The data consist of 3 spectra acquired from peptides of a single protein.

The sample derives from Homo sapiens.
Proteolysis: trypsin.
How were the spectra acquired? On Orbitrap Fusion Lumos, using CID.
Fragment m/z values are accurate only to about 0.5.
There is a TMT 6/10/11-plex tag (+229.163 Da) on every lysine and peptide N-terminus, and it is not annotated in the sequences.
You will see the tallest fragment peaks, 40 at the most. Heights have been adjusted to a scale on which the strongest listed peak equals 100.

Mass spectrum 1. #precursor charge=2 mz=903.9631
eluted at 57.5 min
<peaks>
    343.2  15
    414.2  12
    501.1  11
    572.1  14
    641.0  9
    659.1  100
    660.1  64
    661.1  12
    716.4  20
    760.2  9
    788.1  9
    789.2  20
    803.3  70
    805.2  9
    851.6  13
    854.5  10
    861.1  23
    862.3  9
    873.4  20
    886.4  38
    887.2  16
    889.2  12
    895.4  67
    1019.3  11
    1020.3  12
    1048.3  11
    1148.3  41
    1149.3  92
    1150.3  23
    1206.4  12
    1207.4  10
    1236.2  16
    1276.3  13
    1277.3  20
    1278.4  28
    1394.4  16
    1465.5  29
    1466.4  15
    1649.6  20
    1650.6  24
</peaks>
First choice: LASASTWSDGGSVRPS
Estimated confidence: almost certain
Assigned peaks: 343.2 b(1)+, 414.2 b(2)+, 501.1 b(3)+, 572.1 b(4)+, 659.1 y(7)+ or b(5)+, 760.2 b(6)+, 803.3 b(14)++, 861.1 y(9)+, 1148.3 y(11)+

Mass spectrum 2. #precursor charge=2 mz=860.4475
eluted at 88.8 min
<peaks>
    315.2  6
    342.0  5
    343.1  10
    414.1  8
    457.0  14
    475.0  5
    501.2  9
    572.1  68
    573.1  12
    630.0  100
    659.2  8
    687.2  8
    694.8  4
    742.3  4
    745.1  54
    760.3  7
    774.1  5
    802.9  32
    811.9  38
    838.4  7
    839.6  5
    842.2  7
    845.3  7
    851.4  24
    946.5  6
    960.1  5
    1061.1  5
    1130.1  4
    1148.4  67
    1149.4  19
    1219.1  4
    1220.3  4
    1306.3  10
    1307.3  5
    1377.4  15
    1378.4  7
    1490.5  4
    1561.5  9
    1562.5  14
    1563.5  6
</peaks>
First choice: LASASTWSDGGSVRP
Estimated confidence: almost certain
Assigned peaks: 315.2 a(1)+, 343.1 b(1)+, 414.1 b(2)+, 501.2 b(3)+, 572.1 y(6)+, 573.1 y(6)+ 13C, 659.2 b(5)+, 687.2 y(7)+, 742.3 b(6)-H2O+, 760.3 b(6)+, 774.1 y(8)+, 802.9 b(14)++, 851.4 parent-H2O++, 946.5 b(7)+, 960.1 y(9)+, 1148.4 y(11)+, 1149.4 y(11)+ 13C, 1306.3 y(13)+, 1307.3 y(13)+ 13C, 1377.4 y(14)+, 1378.4 y(14)+ 13C

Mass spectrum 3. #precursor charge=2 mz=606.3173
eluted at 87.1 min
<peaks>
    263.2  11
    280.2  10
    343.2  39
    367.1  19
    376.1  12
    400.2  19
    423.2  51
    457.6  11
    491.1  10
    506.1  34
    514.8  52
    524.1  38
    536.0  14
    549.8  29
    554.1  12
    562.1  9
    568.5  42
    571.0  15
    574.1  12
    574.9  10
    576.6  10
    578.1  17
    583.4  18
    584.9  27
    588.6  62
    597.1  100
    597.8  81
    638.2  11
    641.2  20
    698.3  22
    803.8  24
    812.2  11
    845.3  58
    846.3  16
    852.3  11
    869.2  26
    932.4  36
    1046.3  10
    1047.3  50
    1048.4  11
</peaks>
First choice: IGPGSGFSNF
Estimated confidence: almost certain
Assigned peaks: 343.2 b(1)+, 367.1 y(3)+, 400.2 b(2)+, 554.1 y(5)-NH3+ or b(4)+, 571.0 y(5)+, 597.1 parent-H2O++, 641.2 b(5)+ or y(6)-NH3+, 698.3 b(6)+, 812.2 y(8)+, 845.3 b(7)+, 846.3 b(7)+ 13C, 869.2 y(9)+, 932.4 b(8)+, 1046.3 b(9)+

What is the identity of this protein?
Trinucleotide repeat-containing gene 6B protein (TNRC6B, Q9UPQ9).